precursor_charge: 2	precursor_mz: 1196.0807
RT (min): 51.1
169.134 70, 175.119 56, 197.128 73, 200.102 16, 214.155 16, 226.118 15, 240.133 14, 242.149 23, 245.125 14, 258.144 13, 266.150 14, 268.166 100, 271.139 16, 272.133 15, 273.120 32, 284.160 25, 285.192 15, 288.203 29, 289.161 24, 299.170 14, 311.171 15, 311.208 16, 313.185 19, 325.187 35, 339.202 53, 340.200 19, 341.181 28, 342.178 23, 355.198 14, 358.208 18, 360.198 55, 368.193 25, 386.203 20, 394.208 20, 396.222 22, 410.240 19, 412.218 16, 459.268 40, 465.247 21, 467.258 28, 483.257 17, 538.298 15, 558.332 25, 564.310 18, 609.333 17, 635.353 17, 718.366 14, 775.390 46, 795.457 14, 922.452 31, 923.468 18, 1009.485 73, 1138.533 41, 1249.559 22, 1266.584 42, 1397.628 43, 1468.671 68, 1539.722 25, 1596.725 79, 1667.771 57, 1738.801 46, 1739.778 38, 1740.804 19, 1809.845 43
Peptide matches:
1. GALGSPVAAAGAAMQESFGC[Carbamidomethyl]VVANR (99%)
Monoisotopic mass: 2390.1471 Da | Mass error: -0.1 ppm | Share of listed intensity explained: 80% | Cleavages seen: 22 of 24 | Stretches of unproven order: G1-L3
Peak identities: 175.119 -> y1 | 289.161 -> y2 | 360.198 -> y3 | 459.268 -> y4 | 558.332 -> y5 | 718.366 -> y6 | 775.390 -> y7 | 922.452 -> y8 | 1009.485 -> y9 | 1138.533 -> y10 | 1266.584 -> y11 | 1397.628 -> y12 | 1468.671 -> y13 | 1539.722 -> y14 | 1596.725 -> y15 | 1667.771 -> y16 | 1738.801 -> y17 | 1809.845 -> y18 | 242.149 -> b3 | 299.170 -> b4 | 386.203 -> b5 | 483.257 -> b6 | 272.133 -> y2-NH3 | 1249.559 -> y11-NH3 | 368.193 -> b5-H2O | 465.247 -> b6-H2O | 564.310 -> b7-H2O | 635.353 -> b8-H2O | 214.155 -> a3 | 358.208 -> a5 | 169.134 -> int. PV-CO | 197.128 -> int. PV | 200.102 -> int. AAG | 240.133 -> int. LGS-H2O | 258.144 -> int. LGS | 266.150 -> int. SPV-H2O | 268.166 -> int. PVA | 271.139 -> int. AAAG | 284.160 -> int. SPV | 313.185 -> int. VAAA | 339.202 -> int. PVAA | 341.181 -> int. GSPV | 355.198 -> int. LGSP | 410.240 -> int. PVAAA | 467.258 -> int. PVAAAG

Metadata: Recorded for this sample: run type: standard. Fragmentation type: HCD. The peptides are synthetic standards.